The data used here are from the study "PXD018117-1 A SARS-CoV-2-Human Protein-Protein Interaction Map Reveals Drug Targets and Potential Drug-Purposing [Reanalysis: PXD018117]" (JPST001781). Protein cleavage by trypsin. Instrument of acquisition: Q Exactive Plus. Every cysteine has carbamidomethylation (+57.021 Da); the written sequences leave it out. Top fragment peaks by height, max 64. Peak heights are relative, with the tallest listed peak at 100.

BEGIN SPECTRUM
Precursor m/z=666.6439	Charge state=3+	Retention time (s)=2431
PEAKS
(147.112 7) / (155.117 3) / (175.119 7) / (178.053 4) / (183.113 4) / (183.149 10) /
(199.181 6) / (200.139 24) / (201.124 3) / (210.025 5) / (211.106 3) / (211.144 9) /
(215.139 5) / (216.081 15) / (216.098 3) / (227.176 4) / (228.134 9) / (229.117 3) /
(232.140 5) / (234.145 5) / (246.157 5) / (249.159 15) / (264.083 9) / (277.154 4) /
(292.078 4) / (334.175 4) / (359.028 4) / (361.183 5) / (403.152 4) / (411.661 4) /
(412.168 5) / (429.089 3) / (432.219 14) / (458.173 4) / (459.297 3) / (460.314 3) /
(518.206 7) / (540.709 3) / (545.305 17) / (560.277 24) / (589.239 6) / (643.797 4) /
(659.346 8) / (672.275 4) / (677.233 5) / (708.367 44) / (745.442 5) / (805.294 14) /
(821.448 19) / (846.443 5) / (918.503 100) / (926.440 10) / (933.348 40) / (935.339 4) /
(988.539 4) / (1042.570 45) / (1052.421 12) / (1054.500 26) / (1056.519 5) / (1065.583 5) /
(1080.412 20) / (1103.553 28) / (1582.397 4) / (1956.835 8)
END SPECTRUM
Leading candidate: TCDHYQQFPLYLAGER
Match confidence: very high, 99%
Molecular formula: C89H128N24O27S
Theoretical neutral mass: 1996.9101 Da
Precursor mass error: -0.1 ppm
Explained intensity: 51%
Bond coverage: 10 of 15
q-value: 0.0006
Order not fixed by the main ion series: T1-Y5, G14-E15
Ion assignments: 175.119 is y1 | 361.183 is y3 | 432.219 is y4 | 545.305 is y5 | 708.367 is y6 | 821.448 is y7 | 918.503 is y8 | 1065.583 is y9 | 677.233 is b5 | 805.294 is b6 | 403.152 is b6²⁺ | 933.348 is b7 | 1080.412 is b8 | 540.709 is b8²⁺ | 589.239 is b9²⁺ | 458.173 is b7-H2O²⁺ | 1052.421 is a8 | 183.149 is int(PL-CO) | 211.144 is int(PL) | 249.159 is int(LY-CO) | 277.154 is int(LY)